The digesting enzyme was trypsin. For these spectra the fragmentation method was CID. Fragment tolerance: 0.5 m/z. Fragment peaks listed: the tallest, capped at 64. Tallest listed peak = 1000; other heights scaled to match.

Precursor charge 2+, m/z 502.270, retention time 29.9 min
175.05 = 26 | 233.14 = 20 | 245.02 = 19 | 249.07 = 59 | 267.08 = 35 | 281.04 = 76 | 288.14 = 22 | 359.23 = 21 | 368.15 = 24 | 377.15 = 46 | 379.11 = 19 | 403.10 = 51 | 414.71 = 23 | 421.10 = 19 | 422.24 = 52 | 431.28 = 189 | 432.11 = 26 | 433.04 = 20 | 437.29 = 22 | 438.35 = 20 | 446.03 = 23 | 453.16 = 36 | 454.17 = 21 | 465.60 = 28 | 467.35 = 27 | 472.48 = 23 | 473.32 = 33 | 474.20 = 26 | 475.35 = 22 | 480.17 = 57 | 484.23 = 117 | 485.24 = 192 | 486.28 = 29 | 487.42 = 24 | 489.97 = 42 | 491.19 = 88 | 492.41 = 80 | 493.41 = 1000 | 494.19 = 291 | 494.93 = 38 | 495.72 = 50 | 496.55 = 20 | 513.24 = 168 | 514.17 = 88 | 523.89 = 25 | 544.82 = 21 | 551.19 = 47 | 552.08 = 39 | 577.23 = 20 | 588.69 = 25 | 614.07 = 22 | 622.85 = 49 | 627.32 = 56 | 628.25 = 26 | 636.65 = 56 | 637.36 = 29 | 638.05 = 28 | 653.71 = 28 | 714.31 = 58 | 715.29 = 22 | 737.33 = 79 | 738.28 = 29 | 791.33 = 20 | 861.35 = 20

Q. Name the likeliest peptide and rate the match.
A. AAFSNPQLR
How sure: 0.99
Lower-ranked matches: none

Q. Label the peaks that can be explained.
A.
| m/z | ion |
|---|---|
| 175.05 | y(1) |
| 288.14 | y(2) |
| 513.24 | y(4) |
| 627.32 | y(5) |
| 714.31 | y(6) |
| 431.28 | y(7)++ |
| 377.15 | b(4) |
| 491.19 | b(5) |
| 359.23 | b(4)-H2O |
| 493.41 | p-H2O++ |
| 628.25 | y(5) isotope |
| 715.29 | y(6) isotope |

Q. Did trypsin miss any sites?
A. No, none.

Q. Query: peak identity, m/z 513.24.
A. m/z 513.24 corresponds to y(4), i.e. the last 4 residues (PQLR), charge 1+.

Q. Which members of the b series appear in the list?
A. b4 and b5.